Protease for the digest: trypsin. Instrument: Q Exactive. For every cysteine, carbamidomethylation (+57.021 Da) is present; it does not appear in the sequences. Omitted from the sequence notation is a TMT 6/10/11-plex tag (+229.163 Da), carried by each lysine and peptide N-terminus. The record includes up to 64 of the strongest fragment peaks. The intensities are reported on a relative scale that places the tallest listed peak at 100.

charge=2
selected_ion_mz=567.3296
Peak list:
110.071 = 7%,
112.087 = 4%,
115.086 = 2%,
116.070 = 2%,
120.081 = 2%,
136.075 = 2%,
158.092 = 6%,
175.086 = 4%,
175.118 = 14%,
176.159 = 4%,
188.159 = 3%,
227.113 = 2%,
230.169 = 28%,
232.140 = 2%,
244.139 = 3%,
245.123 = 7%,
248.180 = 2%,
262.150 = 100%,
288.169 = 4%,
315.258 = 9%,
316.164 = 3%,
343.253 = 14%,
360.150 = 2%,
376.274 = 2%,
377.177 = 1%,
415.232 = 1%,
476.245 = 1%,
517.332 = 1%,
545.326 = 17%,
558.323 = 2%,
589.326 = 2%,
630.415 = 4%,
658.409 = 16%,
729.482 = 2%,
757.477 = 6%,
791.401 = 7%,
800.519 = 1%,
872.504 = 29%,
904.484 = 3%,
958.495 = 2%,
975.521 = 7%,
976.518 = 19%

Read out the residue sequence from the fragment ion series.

The precursor ion (m/z 567.3296, charge 2+) has a neutral mass of 1132.645 Da.

Reading from the C-terminal end, the y series starts at water plus a proton (19.018):
y1 175.118: +156.100 = R
y2 262.150: +87.032 = S
y3 377.177: +115.027 = D
y4 476.245: +99.068 = V
y5 589.326: +113.081 = L/I
y? 791.401: +202.075 = maybe A + M, or D + S; order not shown
Step from the last y ion to MH+: 342.25 = L/I with the terminal +229.16

For the b series, read from the N-terminus and start from a proton (1.007):
b1 343.253: +342.246 = L/I with the terminal +229.16
b? 545.326: +202.073 = maybe A + M, or D + S; order not shown
b? 658.409: +113.083 = L/I
b? 757.477: +99.068 = V
b? 872.504: +115.027 = D
Delta (MH+ - H2O - last b): 243.14 = maybe R + S; order not shown

Combined: L<gap 202.073>LVDSR. These steps give only the mass of each gap. I and L are not distinguished.

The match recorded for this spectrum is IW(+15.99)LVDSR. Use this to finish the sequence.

W(+15.99) weighs 202.074, for the gap of 202.073.
Its calculated mass is 1132.644 Da, and the precursor gives 1132.645.

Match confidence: 90%
Marked peaks: 175.118: y1 | 262.150: y2 | 377.177: y3 | 476.245: y4 | 589.326: y5 | 791.401: y6 | 343.253: b1 | 545.326: b2 | 658.409: b3 | 757.477: b4 | 872.504: b5 | 158.092: y1-NH3 | 244.139: y2-H2O | 245.123: y2-NH3 | 360.150: y3-NH3 | 315.258: a1 | 517.332: a2 | 630.415: a3 | 729.482: a4 | 558.323: precursor-H2O^2 | 288.169: internal W(+15.99)L-CO | 316.164: internal W(+15.99)L | 415.232: internal W(+15.99)LV | 112.087: imm R-NH3 | 230.169: whole tag